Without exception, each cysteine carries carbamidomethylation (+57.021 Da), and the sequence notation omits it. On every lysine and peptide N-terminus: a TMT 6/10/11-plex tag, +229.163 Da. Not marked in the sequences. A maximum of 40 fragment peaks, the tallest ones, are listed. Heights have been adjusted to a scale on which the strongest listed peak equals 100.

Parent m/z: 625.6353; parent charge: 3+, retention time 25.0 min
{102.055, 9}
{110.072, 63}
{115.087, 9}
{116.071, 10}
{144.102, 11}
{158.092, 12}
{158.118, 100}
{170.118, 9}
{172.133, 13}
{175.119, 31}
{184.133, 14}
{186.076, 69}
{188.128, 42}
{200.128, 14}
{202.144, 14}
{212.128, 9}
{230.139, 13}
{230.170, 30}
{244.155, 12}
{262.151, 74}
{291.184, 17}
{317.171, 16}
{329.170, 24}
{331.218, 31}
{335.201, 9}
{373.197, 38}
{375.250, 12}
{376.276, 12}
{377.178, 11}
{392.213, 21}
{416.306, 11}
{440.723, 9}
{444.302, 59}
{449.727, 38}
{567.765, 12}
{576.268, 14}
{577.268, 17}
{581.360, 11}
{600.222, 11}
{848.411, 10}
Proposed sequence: TLHSDN(+0.98)EGSVIDDSR
Certainty: very high, 98%
Modifications: deamidation on N6 | Elemental formula: C73[13C]4H124N21[15N]O32 | Monoisotopic mass: 1873.8857 Da | Precursor mass error: -0.8 ppm | Bond coverage: 9 of 14 | Protein: AH receptor-interacting protein (Aip, O08915) | Position in protein: 40-54 | Species: Mus musculus | Observed mass: 1873.884 Da | Order not shown by the fragments: S4-D5, G8-D12
Annotated peaks: y1 175.12; y2 262.15; y3 377.18; y8 848.41; b1 331.22; b2 444.30; b3 581.36; b3^2 291.18; b5^2 392.21; b6^2 449.73; y1-17 158.09; b6-18^2 440.72; b9-18^2 577.27; a2 416.31; imm(E) 102.06; imm(H) 110.07; cleaved tag 230.17

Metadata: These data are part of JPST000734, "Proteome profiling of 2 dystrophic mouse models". The sample comes from Mus musculus. enzyme=trypsin. Precursors were fragmented using HCD; instrument: Q Exactive.